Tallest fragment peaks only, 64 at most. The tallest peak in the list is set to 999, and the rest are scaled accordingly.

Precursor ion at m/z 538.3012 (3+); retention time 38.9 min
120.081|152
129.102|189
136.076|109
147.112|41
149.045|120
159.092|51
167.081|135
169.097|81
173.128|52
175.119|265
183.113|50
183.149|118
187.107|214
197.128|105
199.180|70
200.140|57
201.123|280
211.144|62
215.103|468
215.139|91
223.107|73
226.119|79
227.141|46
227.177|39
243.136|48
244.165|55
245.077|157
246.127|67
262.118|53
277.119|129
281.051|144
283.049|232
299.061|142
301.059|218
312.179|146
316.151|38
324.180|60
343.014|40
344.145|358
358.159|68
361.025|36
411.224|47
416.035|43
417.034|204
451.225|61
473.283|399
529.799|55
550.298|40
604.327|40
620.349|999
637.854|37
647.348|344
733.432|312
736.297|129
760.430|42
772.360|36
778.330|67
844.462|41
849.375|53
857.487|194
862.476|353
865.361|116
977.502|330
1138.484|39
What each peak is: 120.081 (immonium F), 175.119 (y1), 183.149 (a2), 211.144 (b2), 226.119 (y3 2+), 324.180 (y5 2+), 451.225 (y3), 550.298 (y4), 637.854 (y11 2+), 647.348 (y5), 760.430 (y6), 857.487 (y7)
Top hit: LPQTGMKPLPVFER [99%]
Modifications: none
Elemental formula: C74H121N19O19S
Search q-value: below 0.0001
Protein: Nesprin-2 (SYNE2, F1MF78)
Protein positions: 3963-3976
Protein's organism: Bos taurus
Looks chimeric with: VDEIFGQLR (2+), giving 215.103 (b2), 344.145 (b3), 473.283 (y4), 620.349 (y5), 733.432 (y6), 862.476 (y7), 977.502 (y8)

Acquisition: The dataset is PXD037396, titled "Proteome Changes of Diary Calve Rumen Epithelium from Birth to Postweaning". The sample was prepared from Bos taurus. The study follows how the rumen epithelium of dairy calves changes in protein make-up from birth to after weaning. Male Holstein calves were sampled at day 0, 30, 60 and 90 of age, five per age. Their rumen epithelium was profiled by label-free shotgun proteomics. The sample: strain: Holstein; material: rumen epithelium. Proteolysis: trypsin. For these measurements the instrument was Q Exactive HF and fragmentation was done by HCD.